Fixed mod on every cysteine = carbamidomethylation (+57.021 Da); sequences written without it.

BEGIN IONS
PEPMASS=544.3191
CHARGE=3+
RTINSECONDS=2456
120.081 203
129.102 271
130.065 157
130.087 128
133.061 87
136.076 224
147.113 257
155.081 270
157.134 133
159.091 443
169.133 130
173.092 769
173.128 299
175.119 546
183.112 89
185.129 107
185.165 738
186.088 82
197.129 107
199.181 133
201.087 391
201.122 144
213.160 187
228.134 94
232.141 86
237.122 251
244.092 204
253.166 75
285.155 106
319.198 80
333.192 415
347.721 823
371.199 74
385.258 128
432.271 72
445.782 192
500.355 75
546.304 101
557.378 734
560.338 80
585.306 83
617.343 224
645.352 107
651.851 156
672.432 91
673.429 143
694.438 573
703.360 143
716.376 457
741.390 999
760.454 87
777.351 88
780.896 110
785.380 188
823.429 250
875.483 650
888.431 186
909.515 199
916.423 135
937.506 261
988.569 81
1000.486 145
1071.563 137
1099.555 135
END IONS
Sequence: LRLENDPVHGLVLR (confidence 90%)
Molecular formula: C72H123N23O20
Monoisotopic mass: 1629.9315 Da
Precursor mass error: +2.4 ppm
Intensity explained: 30%
Source protein: DNA 3'-5' helicase (FRAAL6703, Q0RB62)
Order not fixed by the main ion series: L1-D6, P7-V8, L11-L13
Fragment assignments: 741.390 = b6 | 347.721 = y6++ | 557.378 = y5 | 694.438 = y6 | 175.119 = y1 | 937.506 = b8 | 909.515 = a8 | 445.782 = y8++ | 500.355 = y4 | 253.166 = b2-NH3 | 371.199 = b6++
Likely also present: AEEVRAEMVANVWK/3 at m/z 544.61, with 147.113 = y1 | 201.087 = b2 | 333.192 = y2 | 546.304 = y4 | 617.343 = y5 | 785.380 = b7 | 916.423 = b8

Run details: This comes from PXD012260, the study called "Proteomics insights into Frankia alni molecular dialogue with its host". Organism: Frankia alni ACN14a. Sample details: strain: ACN14a. Digestion was done with trypsin. Instrument | Q Exactive.